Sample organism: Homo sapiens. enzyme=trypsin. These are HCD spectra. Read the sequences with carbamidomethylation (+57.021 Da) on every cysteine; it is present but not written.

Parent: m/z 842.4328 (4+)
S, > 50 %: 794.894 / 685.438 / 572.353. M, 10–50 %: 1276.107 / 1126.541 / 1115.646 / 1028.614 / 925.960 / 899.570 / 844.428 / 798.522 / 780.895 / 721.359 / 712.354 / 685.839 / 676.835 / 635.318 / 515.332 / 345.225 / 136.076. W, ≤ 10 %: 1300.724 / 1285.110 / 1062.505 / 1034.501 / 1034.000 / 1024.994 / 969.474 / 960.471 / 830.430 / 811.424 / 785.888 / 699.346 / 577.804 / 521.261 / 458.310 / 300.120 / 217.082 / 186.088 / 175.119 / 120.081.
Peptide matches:
#1 AFLERGHTEIDTAFVYSEGQSETILGGLGLR (confidence 0.99)
Chemical formula: C149H232N40O49
Monoisotopic mass: 3365.6892 Da
Error: +3.8 ppm
Cleavages seen: 22 of 30
Protein's organism: Homo sapiens
Observed mass: 3365.702 Da
Stretches of unproven order: A1-H7, T8-E9, G29-L30
Assigned peaks:
175.12 → y1
345.23 → y3
458.31 → y4
515.33 → y5
572.35 → y6
685.44 → y7
798.52 → y8
899.57 → y9
1028.61 → y10
1115.65 → y11
1300.72 → y13
811.42 → b7
521.26 → b9²⁺
577.80 → b10²⁺
635.32 → b11²⁺
685.84 → b12²⁺
721.36 → b13²⁺
794.89 → b14²⁺
844.43 → b15²⁺
925.96 → b16²⁺
969.47 → b17²⁺
1034.00 → b18²⁺
1062.51 → b19²⁺
1126.54 → b20²⁺
1285.11 → b23²⁺
676.84 → b12-H2O²⁺
712.35 → b13-H2O²⁺
785.89 → b14-H2O²⁺
960.47 → b17-H2O²⁺
1024.99 → b18-H2O²⁺
186.09 → int(GQ)
217.08 → int(DT)
120.08 → immonium F
136.08 → immonium Y
1034.50 → b18²⁺+i